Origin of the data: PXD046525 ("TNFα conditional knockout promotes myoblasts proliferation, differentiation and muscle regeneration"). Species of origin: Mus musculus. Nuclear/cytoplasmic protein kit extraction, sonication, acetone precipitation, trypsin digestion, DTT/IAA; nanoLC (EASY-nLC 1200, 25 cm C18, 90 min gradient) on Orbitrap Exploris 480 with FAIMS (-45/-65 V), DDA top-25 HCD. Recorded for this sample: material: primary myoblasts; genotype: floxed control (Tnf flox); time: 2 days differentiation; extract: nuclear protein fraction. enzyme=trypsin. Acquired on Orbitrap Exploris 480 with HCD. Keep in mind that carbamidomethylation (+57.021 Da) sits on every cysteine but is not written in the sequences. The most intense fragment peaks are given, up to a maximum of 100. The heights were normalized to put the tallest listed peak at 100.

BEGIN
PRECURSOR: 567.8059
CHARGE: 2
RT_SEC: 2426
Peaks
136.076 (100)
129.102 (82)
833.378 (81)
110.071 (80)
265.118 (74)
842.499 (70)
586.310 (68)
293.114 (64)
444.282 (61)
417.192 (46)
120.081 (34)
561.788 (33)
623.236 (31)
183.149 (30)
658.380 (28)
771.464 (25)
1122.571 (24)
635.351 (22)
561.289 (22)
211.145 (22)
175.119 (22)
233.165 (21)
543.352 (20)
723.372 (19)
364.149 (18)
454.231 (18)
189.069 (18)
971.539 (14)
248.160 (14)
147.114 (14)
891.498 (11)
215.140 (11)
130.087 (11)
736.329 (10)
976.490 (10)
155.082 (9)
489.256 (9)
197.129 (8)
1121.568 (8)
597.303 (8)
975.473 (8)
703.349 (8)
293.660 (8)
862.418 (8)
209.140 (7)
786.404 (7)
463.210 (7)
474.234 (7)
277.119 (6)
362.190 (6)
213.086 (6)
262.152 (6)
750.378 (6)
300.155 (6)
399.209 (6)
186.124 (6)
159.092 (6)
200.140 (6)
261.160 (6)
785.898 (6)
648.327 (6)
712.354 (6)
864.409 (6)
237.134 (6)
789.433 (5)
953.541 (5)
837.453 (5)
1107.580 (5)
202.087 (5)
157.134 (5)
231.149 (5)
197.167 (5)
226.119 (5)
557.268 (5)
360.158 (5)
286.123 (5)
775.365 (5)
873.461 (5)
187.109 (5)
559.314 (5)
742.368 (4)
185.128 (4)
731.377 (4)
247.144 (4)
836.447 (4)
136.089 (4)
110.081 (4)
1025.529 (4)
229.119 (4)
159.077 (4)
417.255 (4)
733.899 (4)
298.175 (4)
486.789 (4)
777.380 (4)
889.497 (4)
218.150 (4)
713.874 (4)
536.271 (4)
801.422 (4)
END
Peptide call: YEALDVPVTK
Confidence: 0.99
Could also be: none
Monoisotopic mass: 1133.5968 Da
Bonds covered: 8 of 9
Measured neutral mass: 1133.597 Da
Peak annotations:
- 136.076: Imm-Y
- 129.102: y1-H2O
- 265.118: a2
- 842.499: y8
- 293.114: b2
- 444.282: y4
- 658.380: y6
- 771.464: y7
- 543.352: y5
- 364.149: b3
- 971.539: y9
- 248.160: y2
- 147.114: y1
- 130.087: y1-NH3
- 300.155: internal-ALD
- 953.541: y9-H2O
- 298.175: internal-PVT
Apparently also in the isolation window: KFETAPGMIHPGAWR (3+, m/z 566.62): y1 175.119, y4 489.256, y5 586.310, y6 723.372, b7 731.377, b8 862.418, y10 1121.568